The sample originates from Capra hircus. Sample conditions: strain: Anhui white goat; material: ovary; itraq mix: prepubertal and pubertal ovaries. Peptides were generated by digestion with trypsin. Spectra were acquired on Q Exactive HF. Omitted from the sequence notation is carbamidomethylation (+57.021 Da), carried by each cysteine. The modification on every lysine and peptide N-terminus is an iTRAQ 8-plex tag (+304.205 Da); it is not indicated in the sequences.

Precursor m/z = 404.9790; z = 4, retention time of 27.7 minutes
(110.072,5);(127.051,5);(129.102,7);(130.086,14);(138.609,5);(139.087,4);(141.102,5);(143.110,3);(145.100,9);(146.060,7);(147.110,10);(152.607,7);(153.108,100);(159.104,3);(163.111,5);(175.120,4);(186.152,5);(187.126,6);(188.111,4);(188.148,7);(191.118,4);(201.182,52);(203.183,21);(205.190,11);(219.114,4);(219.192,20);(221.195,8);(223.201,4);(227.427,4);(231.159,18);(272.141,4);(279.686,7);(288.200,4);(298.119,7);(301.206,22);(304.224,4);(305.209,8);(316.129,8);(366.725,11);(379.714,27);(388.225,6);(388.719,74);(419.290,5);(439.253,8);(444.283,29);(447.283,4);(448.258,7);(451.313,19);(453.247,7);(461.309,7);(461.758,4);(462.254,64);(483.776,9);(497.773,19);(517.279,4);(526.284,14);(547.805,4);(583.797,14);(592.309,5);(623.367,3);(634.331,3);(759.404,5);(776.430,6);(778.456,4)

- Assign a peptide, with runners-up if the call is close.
  RPW[Dioxidation]FAGDK
Posterior probability: 90%

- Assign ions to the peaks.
  b3++ (388.719); b4++ (462.254); b3-H2O++ (379.714); b5++ (497.773); y1 (451.313); b1++ (231.159); b6++ (526.284); b7++ (583.797); intact tag (305.209); b1 (461.309); b2++ (279.686); b4-H2O++ (453.247); b3 (776.430); b3-NH3 (759.404); b6-H2O++ (517.279); y3 (623.367)

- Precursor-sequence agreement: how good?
  theoretical_mz=404.9806; error=-3.9 ppm.

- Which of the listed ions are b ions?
  b1, b2, b3, b4, b5, b6 and b7.